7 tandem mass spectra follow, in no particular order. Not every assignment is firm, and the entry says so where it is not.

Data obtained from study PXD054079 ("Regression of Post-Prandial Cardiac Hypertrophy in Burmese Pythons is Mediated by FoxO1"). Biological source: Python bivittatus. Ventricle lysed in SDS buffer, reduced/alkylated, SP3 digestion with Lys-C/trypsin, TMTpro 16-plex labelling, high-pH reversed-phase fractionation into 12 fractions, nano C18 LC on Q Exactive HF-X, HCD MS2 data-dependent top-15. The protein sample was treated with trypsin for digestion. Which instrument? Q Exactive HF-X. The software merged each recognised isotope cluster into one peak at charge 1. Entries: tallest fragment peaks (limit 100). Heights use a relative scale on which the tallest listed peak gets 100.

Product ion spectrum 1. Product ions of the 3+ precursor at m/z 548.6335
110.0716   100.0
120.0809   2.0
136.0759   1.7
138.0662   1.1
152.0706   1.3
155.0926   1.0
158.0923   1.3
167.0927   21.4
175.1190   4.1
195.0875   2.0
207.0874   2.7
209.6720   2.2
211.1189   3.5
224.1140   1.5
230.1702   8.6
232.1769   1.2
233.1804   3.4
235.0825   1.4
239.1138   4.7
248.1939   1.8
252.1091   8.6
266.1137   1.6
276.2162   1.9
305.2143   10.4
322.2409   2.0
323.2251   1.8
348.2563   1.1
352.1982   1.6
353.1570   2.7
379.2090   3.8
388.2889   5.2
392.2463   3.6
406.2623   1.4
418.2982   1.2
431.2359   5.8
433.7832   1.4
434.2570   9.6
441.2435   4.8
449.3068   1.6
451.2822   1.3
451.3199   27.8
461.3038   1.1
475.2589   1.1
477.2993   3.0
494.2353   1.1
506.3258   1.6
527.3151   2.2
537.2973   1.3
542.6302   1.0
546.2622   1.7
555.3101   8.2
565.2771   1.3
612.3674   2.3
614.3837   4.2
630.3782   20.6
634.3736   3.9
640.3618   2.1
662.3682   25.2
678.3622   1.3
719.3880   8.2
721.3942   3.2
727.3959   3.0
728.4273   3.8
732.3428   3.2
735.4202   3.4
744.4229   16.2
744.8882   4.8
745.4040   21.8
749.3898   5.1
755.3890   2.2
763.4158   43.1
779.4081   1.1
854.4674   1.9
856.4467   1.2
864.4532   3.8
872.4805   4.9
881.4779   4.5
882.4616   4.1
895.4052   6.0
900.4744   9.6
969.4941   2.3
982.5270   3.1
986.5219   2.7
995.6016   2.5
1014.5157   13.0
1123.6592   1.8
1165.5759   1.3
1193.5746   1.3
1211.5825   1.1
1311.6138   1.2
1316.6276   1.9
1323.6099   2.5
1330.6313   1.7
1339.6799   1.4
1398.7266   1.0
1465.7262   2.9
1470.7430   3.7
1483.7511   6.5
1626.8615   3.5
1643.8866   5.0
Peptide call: no reliable match
Measured neutral mass: 1642.879 Da

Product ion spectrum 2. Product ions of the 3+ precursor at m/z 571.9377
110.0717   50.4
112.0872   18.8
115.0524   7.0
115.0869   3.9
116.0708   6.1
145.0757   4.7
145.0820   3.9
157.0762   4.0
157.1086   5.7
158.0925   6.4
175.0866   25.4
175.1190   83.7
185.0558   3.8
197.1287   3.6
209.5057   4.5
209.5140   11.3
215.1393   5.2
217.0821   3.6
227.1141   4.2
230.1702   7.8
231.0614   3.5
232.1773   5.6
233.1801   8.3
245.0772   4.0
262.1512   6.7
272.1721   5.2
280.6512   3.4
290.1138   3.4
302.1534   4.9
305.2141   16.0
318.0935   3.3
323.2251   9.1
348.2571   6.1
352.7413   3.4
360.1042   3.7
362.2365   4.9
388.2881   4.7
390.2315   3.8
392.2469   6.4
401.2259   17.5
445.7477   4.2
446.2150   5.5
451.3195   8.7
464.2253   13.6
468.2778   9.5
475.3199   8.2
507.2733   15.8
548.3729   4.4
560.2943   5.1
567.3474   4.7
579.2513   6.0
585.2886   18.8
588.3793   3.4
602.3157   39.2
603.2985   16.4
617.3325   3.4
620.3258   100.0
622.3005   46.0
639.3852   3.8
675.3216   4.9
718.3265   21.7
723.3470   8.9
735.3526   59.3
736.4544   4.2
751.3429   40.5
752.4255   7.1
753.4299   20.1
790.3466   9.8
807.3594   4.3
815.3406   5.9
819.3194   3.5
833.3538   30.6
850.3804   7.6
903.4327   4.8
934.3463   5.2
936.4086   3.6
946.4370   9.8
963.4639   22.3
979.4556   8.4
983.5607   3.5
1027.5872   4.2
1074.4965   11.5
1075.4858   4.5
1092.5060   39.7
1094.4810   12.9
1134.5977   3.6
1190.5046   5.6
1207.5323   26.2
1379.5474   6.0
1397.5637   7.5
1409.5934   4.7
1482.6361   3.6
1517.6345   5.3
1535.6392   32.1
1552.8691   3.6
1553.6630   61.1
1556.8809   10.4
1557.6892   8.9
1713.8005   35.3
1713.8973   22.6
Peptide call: [TMTpro]-SDDELDDW[Oxidation]SRR (confidence 0.75); none of these (confidence 0.25)
Measured neutral mass: 1712.791 Da
Peaks accounted for:
imm R-NH3	112.0872
y1-H2O	157.1086
y1-NH3	158.0925
y1	175.1190
DE-CO internal	217.0821
DD internal	231.0614
DE internal	245.0772
W[Oxidation]S internal	290.1138
y4-NH3++	302.1534
tag ion	305.2141
DDE internal	360.1042
b1	392.2469
y3-NH3	401.2259
W[Oxidation]SR internal	446.2150
b2	507.2733
y4-H2O	602.3157
y4-NH3	603.2985
y4	620.3258
b3	622.3005
y5-NH3	718.3265
a4	723.3470
y5	735.3526
b4	751.3429
y6-NH3	833.3538
y6	850.3804
y7-NH3	946.4370
y7	963.4639
b6	979.4556
y8-H2O	1074.4965
y8-NH3	1075.4858
y8	1092.5060
b7	1094.4810
y9-NH3	1190.5046
y9	1207.5323
p	1713.8005

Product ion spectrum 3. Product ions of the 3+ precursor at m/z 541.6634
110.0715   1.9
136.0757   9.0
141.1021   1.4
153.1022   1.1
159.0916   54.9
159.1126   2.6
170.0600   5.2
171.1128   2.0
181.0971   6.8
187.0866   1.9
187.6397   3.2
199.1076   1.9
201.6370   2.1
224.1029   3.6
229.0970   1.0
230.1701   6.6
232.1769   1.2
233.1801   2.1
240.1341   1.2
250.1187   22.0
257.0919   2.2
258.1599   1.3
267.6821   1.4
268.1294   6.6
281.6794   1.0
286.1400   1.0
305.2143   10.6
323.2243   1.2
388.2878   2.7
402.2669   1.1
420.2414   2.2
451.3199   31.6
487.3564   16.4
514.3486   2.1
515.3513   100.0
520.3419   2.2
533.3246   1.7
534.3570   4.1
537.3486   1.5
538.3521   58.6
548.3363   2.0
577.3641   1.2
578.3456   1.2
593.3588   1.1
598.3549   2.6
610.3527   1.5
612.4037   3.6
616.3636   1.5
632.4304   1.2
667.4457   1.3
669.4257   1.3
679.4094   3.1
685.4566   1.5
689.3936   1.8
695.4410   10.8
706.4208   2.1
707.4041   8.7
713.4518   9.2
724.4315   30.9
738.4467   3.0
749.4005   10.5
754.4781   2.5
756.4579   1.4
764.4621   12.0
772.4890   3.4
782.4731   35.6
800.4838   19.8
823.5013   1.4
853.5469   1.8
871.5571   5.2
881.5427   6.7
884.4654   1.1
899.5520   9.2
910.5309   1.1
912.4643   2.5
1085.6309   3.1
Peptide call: [TMTpro]-PLPTSVWSK[TMTpro] (confidence 0.99)
Protein's organism: Python bivittatus; Measured neutral mass: 1621.968 Da
Peaks accounted for:
imm W	159.0916
PT-CO internal	171.1128
PT-H2O internal	181.0971
PT internal	199.1076
PTS-H2O internal	268.1294
PTS internal	286.1400
tag ion	305.2143
b1	402.2669
y1	451.3199
a2	487.3564
b2	515.3513
y2-H2O	520.3419
y2	538.3521
b3	612.4037
a4	685.4566
b4-H2O	695.4410
y3-H2O	706.4208
y3-NH3	707.4041
b4	713.4518
y3	724.4315
a5	772.4890
b5-H2O	782.4731
b5	800.4838
y4	823.5013
a6	871.5571
b6-H2O	881.5427
b6	899.5520
y5	910.5309
b7	1085.6309

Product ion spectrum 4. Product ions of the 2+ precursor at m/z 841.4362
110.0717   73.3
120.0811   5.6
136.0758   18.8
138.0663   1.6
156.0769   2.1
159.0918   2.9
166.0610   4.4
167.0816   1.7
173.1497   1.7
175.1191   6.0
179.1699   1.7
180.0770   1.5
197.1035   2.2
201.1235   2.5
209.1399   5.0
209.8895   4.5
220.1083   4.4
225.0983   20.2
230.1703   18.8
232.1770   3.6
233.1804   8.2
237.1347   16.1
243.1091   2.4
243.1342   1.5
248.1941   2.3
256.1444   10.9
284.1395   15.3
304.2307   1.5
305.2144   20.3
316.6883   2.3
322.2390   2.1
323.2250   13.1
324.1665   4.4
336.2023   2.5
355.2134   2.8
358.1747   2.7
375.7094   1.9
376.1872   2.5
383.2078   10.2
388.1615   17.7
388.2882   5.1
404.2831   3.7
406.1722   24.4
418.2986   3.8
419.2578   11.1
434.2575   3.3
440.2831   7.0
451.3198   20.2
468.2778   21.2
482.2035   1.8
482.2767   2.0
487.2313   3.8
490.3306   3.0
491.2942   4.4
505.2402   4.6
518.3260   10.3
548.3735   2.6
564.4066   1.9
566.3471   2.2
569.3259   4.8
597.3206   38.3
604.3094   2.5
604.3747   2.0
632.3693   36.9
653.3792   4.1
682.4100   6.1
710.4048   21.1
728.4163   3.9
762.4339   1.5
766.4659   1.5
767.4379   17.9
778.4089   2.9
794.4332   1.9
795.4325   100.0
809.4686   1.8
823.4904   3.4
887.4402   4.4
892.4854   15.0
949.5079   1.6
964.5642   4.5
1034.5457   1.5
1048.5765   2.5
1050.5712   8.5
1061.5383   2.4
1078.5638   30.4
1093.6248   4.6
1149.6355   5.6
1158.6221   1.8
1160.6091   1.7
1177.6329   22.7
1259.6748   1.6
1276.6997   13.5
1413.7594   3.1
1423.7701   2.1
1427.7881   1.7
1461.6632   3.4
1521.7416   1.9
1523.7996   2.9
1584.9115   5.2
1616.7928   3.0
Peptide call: [TMTpro]-NVNYPWVVHSY (confidence 0.99)
Protein's organism: Python bivittatus; Measured neutral mass: 1680.858 Da
Peaks accounted for:
imm H	110.0717
imm Y	136.0758
imm W	159.0918
HS-CO internal	197.1035
VH-CO internal	209.1399
HS internal	225.0983
VH internal	237.1347
PW-CO internal	256.1444
PW internal	284.1395
tag ion	305.2144
VHS internal	324.1665
VVH internal	336.2023
PWV internal	383.2078
y3-H2O	388.1615
y3	406.1722
b1	419.2578
PWVV internal	482.2767
y4-H2O	487.2313
a2	490.3306
y4	505.2402
b2	518.3260
y5	604.3094
a3	604.3747
b3	632.3693
a4	767.4379
b4-NH3	778.4089
b4	795.4325
y7	887.4402
b5	892.4854
a6	1050.5712
b6-NH3	1061.5383
b6	1078.5638
a7	1149.6355
b7-NH3	1160.6091
b7	1177.6329
b8-NH3	1259.6748
b8	1276.6997
b9	1413.7594

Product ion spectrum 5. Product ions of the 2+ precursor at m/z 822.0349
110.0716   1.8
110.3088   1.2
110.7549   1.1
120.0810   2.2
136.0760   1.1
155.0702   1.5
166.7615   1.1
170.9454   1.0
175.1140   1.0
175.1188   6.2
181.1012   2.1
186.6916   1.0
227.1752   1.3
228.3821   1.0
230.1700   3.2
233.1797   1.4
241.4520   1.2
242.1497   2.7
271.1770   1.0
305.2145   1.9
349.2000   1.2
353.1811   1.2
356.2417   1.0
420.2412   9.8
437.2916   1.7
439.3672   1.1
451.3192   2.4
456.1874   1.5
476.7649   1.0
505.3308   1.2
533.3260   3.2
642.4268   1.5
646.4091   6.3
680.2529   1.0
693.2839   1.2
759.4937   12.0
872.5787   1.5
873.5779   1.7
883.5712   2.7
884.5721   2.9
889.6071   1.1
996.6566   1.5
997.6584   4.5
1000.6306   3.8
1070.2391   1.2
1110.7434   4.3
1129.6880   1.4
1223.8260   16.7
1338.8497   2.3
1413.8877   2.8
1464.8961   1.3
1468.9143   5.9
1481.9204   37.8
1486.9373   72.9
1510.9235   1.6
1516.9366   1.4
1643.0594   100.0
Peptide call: [TMTpro]-DLLILQQLLLR with an M+1 precursor (confidence 0.90)
Protein's organism: Python bivittatus; Measured neutral mass: 1642.055 Da (M+1 peak)
Peaks accounted for:
y1	175.1188
y2-NH3	271.1770
tag ion	305.2145
b1	420.2412
a2	505.3308
b2	533.3260
y5	642.4268
b3	646.4091
b4	759.4937
b5	872.5787
b5 iso1	873.5779
y7	883.5712
y7 iso1	884.5721
y8	996.6566
y8 iso1	997.6584
b6	1000.6306

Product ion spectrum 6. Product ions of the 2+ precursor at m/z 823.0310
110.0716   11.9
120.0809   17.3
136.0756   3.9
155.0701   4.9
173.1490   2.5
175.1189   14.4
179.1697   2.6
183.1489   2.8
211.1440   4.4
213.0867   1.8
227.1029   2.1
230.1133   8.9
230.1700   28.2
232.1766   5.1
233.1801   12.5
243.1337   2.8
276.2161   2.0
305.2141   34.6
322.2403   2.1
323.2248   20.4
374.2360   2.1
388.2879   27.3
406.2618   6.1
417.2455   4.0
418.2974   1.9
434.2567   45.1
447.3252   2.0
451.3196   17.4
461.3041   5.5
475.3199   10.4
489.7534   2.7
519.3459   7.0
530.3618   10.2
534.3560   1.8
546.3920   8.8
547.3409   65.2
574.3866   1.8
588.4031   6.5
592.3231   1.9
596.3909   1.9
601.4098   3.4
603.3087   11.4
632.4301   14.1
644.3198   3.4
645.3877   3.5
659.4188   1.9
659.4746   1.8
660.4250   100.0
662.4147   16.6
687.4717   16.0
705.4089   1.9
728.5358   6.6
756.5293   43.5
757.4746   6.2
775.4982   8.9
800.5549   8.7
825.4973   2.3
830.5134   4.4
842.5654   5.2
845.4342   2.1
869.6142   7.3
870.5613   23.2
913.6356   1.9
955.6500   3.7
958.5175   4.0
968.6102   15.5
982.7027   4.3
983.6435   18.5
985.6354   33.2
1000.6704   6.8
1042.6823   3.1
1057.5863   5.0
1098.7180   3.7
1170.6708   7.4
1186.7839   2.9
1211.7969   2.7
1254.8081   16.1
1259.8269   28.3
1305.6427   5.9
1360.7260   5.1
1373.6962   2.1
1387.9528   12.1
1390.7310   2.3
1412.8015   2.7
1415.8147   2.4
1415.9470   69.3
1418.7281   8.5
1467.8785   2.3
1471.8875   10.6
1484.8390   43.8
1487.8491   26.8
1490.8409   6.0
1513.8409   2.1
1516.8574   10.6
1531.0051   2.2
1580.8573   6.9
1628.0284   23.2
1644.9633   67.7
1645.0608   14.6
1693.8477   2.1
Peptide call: [TMTpro]-ELLPLLK[TMTpro]PN (confidence 0.99)
Protein's organism: Python bivittatus; Measured neutral mass: 1644.047 Da
Peaks accounted for:
y2-NH3	213.0867
y2	230.1133
tag ion	305.2141
a1	406.2618
b1	434.2567
a2	519.3459
b2	547.3409
a3	632.4301
y3-NH3	645.3877
LLK[TMTpro] internal	659.4746
b3	660.4250
y3	662.4147
PLLK[TMTpro] internal	756.5293
b4	757.4746
y4	775.4982
a5	842.5654
b5	870.5613
a6	955.6500
y6-NH3	968.6102
b6	983.6435
y6	985.6354
y7	1098.7180
y8	1211.7969
a7	1387.9528
b7	1415.9470
p	1645.0608

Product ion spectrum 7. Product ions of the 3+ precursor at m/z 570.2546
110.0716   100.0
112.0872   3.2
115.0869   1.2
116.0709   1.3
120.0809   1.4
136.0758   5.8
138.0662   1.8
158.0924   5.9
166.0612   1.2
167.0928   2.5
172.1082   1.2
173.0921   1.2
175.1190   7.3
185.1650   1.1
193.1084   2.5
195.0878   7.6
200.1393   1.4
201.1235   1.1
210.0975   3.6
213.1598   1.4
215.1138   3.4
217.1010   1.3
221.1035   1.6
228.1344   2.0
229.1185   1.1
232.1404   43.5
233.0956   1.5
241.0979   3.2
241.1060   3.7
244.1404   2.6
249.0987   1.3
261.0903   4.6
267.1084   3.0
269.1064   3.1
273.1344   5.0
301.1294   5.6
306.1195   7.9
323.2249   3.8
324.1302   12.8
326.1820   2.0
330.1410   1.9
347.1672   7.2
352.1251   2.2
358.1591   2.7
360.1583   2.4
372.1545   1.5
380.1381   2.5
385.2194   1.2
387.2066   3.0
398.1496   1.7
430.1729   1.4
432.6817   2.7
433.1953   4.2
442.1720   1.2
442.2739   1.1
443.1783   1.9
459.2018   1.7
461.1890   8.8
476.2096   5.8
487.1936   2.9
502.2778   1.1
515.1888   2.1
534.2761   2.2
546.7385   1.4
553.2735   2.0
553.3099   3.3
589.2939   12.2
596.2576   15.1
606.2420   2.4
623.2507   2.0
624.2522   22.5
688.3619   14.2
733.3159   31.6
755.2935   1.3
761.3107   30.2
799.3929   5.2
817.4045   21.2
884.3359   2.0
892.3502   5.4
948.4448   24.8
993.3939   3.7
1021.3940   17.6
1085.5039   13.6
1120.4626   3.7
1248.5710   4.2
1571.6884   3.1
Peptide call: HGEHYHMEVLEDGR (confidence 0.99)
Protein's organism: Python bivittatus; Measured neutral mass: 1707.742 Da
Peaks accounted for:
imm H	110.0716
imm R-NH3	112.0872
imm Y	136.0758
y1-NH3	158.0924
a2	167.0928
y1	175.1190
VL-CO internal	185.1650
b2	195.0878
EV-CO internal	201.1235
VL internal	213.1598
y2-NH3	215.1138
EV internal	229.1185
y2	232.1404
ME-CO internal	233.0956
EH-H2O internal	249.0987
ME internal	261.0903
EH internal	267.1084
HM internal	269.1064
HY-CO internal	273.1344
HY internal	301.1294
b3-H2O	306.1195
b3	324.1302
y3-NH3	330.1410
y3	347.1672
LED internal	358.1591
MEV internal	360.1583
b6-H2O++	372.1545
HME-H2O internal	380.1381
HME internal	398.1496
EHY internal	430.1729
a4	433.1953
b4-H2O	443.1783
b4	461.1890
y4	476.2096
GEHY internal	487.1936
y5	589.2939
a5	596.2576
b5-H2O	606.2420
b5	624.2522
y6	688.3619
a6	733.3159
b6	761.3107
y7-H2O	799.3929
y7	817.4045
b7	892.3502
y8	948.4448
a8	993.3939
b8	1021.3940
y9	1085.5039
b9	1120.4626
y10	1248.5710
y13	1571.6884